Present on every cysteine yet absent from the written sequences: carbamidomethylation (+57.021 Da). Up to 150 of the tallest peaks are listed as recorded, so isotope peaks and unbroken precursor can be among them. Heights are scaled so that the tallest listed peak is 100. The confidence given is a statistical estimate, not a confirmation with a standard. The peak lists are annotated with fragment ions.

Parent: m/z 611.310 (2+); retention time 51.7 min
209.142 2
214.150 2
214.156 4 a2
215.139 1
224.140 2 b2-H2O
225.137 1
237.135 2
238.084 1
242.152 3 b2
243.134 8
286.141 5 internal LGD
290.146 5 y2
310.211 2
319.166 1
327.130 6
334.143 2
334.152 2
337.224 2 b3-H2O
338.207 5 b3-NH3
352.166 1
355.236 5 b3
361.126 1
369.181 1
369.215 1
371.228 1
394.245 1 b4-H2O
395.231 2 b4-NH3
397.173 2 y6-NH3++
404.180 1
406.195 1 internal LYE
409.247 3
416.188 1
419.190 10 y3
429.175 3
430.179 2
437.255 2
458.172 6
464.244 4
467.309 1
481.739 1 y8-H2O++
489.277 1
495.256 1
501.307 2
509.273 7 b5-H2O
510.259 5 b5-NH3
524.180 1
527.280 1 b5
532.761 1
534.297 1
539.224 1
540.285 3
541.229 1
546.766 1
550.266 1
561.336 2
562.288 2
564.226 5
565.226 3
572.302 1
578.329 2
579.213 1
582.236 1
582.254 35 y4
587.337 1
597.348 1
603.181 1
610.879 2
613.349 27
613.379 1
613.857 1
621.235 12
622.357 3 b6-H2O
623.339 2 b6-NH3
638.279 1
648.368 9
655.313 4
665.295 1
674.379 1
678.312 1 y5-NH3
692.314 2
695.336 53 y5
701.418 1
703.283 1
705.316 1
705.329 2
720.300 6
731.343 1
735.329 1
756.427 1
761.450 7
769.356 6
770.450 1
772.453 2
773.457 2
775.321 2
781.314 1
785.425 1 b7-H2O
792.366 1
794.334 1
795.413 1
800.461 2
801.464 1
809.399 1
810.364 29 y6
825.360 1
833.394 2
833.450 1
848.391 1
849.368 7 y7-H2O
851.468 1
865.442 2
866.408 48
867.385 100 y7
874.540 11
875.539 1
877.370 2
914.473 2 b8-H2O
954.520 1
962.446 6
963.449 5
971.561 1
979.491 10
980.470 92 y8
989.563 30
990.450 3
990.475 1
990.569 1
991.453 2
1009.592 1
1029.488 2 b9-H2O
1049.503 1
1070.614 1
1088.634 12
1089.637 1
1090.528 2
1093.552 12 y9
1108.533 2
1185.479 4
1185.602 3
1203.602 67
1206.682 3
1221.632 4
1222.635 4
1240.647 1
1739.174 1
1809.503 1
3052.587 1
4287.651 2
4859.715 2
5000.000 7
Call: QLLGDLYEDR
Certainty: very high
Mods: none | Calculated monoisotopic mass: 1220.6037 Da | Intensity explained: 47% | Backbone bonds with an ion: 8 of 9 | Precursor neutral mass: 1220.605 Da

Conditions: The biological material was derived from Adineta vaga. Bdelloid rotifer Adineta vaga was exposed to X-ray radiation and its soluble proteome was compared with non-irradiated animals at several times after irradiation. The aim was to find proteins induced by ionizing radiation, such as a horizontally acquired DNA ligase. The sample: material: whole animal soluble protein extract. Proteolysis: trypsin. Note that the instrument was timsTOF Pro.